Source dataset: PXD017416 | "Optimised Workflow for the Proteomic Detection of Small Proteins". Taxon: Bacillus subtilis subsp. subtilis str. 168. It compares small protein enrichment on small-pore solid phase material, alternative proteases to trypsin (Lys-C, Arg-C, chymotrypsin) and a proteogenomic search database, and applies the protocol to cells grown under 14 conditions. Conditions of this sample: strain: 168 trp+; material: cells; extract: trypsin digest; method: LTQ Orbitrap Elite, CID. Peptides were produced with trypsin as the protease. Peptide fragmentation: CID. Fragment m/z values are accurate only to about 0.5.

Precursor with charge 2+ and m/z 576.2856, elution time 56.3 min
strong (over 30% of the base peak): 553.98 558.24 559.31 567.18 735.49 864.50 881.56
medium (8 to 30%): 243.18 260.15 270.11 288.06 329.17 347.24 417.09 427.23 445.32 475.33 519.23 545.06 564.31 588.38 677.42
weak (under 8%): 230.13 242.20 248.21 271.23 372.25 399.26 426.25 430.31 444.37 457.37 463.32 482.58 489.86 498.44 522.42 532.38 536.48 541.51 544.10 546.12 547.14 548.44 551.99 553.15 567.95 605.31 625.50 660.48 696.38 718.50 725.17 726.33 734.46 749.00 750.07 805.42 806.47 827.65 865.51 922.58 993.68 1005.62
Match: (+57.02)-TEEFLQEAK - low, 60% / TE(+57.02)EFLQEAK - very low, 15%
Positional isomers that this scan does not fully resolve.
Neutral mass: 1150.557 Da
Interpreted peaks for the first candidate: {"a2": 260.15, "b2-H2O": 270.11, "b2": 288.06, "y3-H2O": 329.17, "y3": 347.24, "b3-H2O": 399.26, "b3": 417.09, "y4-H2O": 457.37, "y4": 475.33, "b4": 564.31, "precursor-H2O²⁺": 567.18, "y5": 588.38, "b5": 677.42, "y6-NH3": 718.50, "y6": 735.49, "b6": 805.42, "y7": 864.50, "y7+i": 865.51, "y8": 993.68, "b8": 1005.62}